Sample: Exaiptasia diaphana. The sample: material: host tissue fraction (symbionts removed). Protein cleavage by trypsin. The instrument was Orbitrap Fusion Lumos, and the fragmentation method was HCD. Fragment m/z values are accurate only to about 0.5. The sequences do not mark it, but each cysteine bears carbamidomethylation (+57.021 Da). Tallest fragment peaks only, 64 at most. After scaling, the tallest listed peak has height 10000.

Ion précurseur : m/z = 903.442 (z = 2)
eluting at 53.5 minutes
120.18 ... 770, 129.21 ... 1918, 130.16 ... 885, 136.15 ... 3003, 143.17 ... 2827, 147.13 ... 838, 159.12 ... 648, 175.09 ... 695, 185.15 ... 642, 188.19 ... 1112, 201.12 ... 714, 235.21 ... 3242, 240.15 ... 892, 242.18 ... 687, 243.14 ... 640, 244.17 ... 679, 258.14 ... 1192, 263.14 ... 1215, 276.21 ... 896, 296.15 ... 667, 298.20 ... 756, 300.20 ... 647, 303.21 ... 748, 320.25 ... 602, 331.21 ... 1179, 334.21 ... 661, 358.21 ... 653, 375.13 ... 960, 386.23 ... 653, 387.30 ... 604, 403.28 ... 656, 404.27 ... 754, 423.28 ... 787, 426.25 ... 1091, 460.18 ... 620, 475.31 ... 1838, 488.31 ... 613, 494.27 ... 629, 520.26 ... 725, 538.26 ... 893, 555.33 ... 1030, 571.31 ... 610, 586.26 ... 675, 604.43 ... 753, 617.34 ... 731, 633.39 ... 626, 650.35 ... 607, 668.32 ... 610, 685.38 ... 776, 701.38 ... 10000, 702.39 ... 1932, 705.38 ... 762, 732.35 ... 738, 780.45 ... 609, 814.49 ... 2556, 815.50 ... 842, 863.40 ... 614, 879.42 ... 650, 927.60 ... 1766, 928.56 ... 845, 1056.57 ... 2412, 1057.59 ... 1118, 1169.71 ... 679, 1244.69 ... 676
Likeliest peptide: VYGSDDIELLPEAQEK
P(correct): 99%
PTMs: none; Molecular formula: C79H124N18O30; Share of listed intensity explained: 58%; Bonds covered: 12 of 15; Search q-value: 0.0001; Organism: Exaiptasia diaphana
Fragment assignments: 129.21 y1-H2O; 136.15 Imm-Y; 147.13 y1; 235.21 a2; 258.14 y2-H2O; 263.14 b2; 276.21 y2; 303.21 b3-NH3; 320.25 b3; 386.23 y3-H2O; 404.27 y3; 475.31 y4; 494.27 a5; 586.26 y5-H2O; 604.43 y5; 701.38 y6; 702.39 y6 isotope; 732.35 b7-H2O; 814.49 y7; 815.50 y7 isotope; 879.42 b8; 927.60 y8; 928.56 y8 isotope; 1056.57 y9; 1057.59 y9 isotope; 1169.71 y10